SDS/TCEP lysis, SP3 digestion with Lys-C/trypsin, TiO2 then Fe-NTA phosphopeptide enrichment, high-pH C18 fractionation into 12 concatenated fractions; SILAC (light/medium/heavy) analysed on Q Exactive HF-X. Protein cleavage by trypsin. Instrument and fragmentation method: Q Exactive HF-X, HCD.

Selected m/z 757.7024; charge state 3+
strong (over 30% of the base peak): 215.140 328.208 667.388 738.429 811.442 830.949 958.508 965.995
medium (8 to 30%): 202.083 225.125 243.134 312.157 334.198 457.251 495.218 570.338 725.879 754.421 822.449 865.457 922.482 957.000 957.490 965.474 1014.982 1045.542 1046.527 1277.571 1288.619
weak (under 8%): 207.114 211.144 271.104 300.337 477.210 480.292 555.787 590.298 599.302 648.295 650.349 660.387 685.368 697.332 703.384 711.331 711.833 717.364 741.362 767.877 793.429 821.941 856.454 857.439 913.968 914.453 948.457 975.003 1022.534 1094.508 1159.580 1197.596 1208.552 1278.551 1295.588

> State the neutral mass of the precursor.
The calculation (m/z − 1.00728) × 3 returns 2270.085 Da.

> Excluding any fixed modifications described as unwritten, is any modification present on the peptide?
Yes: phosphorylation on S5, a heavy SILAC label on R8 and a heavy SILAC label on R19.

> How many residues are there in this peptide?
Length: 19 residues.

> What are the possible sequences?
ELSNS[+79.9663]PLR[+6.0201]ENSFGSPLEFR[+6.0201], near certain, 99%

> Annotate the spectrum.
internal SN: 202.083
internal PL: 211.144
a2: 215.140
b2-H2O: 225.125
b2: 243.134
b3-H2O: 312.157
y2: 328.208
y5++: 334.198
y3: 457.251
y4: 570.338
b11-H2O++: 648.295
y5: 667.388
internal PLR[+6.0201]ENS: 703.384
y12-NH3++: 717.364
y12++: 725.879
y6: 754.421
y7-H2O: 793.429
y7: 811.442
y14-H2O++: 821.941
y14++: 830.949
y15-H3PO4++: 865.457
y15++: 914.453
y16-H3PO4++: 922.482
y8: 958.508
y17-H3PO4++: 965.995
y17++: 1014.982
y18-H3PO4++: 1022.534
y9: 1045.542
b9-H2O: 1094.508
y10: 1159.580
b10-H2O: 1208.552
y11: 1288.619

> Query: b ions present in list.
b2.

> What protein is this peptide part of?
Serine/arginine repetitive matrix protein 2 (SRRM2, Q9UQ35), residues 1316 to 1334.

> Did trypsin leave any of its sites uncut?
There are none.

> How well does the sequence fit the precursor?
Calc. m/z 757.6997, error +3.6 ppm.